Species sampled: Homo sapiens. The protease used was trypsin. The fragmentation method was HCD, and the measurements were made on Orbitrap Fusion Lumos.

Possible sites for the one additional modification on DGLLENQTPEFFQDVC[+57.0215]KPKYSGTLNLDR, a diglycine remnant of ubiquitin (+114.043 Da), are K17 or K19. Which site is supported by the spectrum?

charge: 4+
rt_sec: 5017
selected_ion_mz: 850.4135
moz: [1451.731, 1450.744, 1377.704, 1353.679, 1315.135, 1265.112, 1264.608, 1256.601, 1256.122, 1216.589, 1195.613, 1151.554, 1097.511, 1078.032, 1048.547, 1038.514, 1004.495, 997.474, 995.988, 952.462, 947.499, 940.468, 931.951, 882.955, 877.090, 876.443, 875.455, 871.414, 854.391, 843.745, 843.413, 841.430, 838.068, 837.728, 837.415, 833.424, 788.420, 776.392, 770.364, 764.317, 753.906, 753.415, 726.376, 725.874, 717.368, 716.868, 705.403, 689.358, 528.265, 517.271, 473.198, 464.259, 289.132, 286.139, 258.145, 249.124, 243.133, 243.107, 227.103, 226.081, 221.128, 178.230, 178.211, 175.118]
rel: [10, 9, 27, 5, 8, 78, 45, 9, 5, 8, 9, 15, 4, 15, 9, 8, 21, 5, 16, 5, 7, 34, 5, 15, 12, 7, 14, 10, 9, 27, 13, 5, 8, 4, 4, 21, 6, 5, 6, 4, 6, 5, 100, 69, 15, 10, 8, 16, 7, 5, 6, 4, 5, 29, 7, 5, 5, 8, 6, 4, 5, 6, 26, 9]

DGLLENQTPEFFQDVC[+57.0215]KPK[+114.0429]YSGTLNLDR, modified at K19. What is seen for y(11)++ at 689.358 and y(11)+ at 1377.704 fits K19 and does not fit K17.

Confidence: secure, 99%
Marked peaks:
y(1)+ 175.118
internal-PE 227.103
internal-NQ 243.107
internal-LE 243.133
a(3)+ 258.145
b(3)+ 286.139
internal-C[+57.0215]K 289.132
internal-ENQT 473.198
y(4)+ 517.271
b(5)+ 528.265
y(11)++ 689.358
internal-PEFFQD 764.317
b(7)+ 770.364
y(7)+ 788.420
y(13)++ 833.424
y(20)+++ 843.413
y(20)+++ isotope 843.745
b(8)-NH3+ 854.391
b(8)+ 871.414
y(8)+ 875.455
y(21)+++ 877.090
y(14)++ 882.955
y(15)-NH3++ 931.951
y(15)++ 940.468
y(16)-NH3++ 995.988
y(16)++ 1004.495
y(9)+ 1038.514
y(17)++ 1078.032
b(10)+ 1097.511
y(18)++ 1151.554
y(20)++ 1264.608
y(20)++ isotope 1265.112
y(21)++ 1315.135
y(11)+ 1377.704